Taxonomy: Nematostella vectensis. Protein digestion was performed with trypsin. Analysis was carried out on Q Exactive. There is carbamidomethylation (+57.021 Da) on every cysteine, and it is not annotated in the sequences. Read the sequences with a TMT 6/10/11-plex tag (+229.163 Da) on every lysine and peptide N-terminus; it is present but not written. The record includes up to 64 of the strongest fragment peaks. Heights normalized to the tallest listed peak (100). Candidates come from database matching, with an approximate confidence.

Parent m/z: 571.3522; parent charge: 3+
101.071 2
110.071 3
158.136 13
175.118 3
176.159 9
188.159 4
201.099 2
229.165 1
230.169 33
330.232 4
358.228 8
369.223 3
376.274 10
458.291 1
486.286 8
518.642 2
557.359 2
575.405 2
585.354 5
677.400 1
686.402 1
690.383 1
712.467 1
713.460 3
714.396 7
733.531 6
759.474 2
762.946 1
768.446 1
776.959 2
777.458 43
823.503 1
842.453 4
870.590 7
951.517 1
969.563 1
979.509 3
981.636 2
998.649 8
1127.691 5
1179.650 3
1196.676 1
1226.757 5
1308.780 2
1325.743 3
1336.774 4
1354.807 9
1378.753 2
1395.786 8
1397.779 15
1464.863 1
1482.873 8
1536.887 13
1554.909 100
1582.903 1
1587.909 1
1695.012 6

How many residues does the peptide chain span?
Its length is 8 residues.

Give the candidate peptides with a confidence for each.
QQVEQHKK - 99%

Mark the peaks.
101.071 (imm. Q) | 110.071 (imm. H) | 230.169 (cleaved tag) | 330.232 (a1) | 358.228 (b1) | 376.274 (y1) | 458.291 (a2) | 486.286 (b2) | 557.359 (a3) | 585.354 (b3) | 686.402 (a4) | 714.396 (b4) | 733.531 (y2) | 842.453 (b5) | 870.590 (y3) | 951.517 (a6) | 979.509 (b6) | 998.649 (y4) | 1127.691 (y5) | 1226.757 (y6) | 1308.780 (a7) | 1336.774 (b7) | 1354.807 (y7)